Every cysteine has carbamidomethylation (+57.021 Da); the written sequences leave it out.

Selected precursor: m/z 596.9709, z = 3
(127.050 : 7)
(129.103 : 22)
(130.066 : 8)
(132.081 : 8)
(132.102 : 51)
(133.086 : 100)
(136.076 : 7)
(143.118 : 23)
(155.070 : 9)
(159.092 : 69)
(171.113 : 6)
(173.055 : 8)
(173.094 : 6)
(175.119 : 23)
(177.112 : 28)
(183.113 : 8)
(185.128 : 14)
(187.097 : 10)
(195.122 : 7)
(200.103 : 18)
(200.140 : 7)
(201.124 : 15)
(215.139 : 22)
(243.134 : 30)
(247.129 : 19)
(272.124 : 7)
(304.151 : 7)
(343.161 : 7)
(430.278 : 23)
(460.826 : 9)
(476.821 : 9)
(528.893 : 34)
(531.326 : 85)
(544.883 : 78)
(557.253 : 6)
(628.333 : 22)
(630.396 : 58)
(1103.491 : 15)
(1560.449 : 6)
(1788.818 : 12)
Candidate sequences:
#1 LEAGDAFEAAQVIAVGDL, very likely, 90%
Mods: none
Monoisotopic mass: 1787.8941 Da
Intensity explained: 17%
Cleavages seen: 6 of 17
From protein: Glucose-6-phosphate 1-epimerase (BJF96_g875, A0A2J8CG82)
Residues: 302-319
Precursor neutral mass: 1787.891 Da
Stretches of unproven order: L1-E2, A3-A6, F7-Q11, V12-V15
Assignments:
| m/z | ion |
|---|---|
| 132.102 | y1 |
| 243.134 | b2 |
| 215.139 | a2 |
| 247.129 | y2 |
| 1103.491 | b11 |
| 304.151 | y3 |
| 557.253 | b6 |

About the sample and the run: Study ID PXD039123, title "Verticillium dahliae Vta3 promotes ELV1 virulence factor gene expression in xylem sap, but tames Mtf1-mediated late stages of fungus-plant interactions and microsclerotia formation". The biological source of the sample is Verticillium dahliae JR2. Protease used: trypsin. The experiment used Q Exactive HF as its mass spectrometer. Processing: isotope clusters collapsed and converted to charge 1; other peaks left as measured.